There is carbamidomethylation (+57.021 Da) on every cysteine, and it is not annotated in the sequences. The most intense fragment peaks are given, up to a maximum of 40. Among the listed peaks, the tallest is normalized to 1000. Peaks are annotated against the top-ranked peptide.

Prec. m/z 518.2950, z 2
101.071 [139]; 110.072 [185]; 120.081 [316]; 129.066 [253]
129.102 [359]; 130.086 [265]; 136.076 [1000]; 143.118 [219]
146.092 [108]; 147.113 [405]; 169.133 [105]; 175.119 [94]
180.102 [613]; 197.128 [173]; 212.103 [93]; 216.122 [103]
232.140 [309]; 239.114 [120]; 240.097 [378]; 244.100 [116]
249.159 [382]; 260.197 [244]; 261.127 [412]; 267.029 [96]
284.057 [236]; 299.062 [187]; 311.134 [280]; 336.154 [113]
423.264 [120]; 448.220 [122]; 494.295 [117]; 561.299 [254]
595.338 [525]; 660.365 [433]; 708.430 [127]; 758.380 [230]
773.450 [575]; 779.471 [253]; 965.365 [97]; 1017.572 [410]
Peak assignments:
y1 +K: 147.11
y2 +L: 260.20
y3 +Y: 423.26
y4 +A: 494.30
y5 +T: 595.34
y6 +I: 708.43
y7 +A: 779.47
y1-H2O: 129.10
y1-NH3: 130.09
b2-H2O: 239.11
b2-NH3: 240.10
b3-NH3: 311.13
b7-H2O: 758.38
a1: 101.07
internal-TAY: 336.15
Imm-Y: 136.08
Best match: QQAITAYLK
P(correct): 99%
PTMs: none
Calculated monoisotopic mass: 1034.5760 Da
Matched intensity: 44%
Backbone bonds with an ion: 7 of 8
Neutral mass: 1034.575 Da

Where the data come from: The sample was sourced from Danio rerio. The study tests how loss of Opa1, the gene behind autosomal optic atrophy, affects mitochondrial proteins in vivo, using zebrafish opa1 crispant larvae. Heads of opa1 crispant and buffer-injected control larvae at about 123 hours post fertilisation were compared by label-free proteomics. 25 larval heads lysed in LYSE buffer with beads and sonication; iST kit (PreOmics) digestion; C18 nano-LC (Ultimate 3000 RSLCnano) on Q Exactive, HCD; MaxQuant label-free quantification. Proteolytic enzyme: trypsin. Instrument: Q Exactive. Note that fragments of known charge are reported as if singly charged.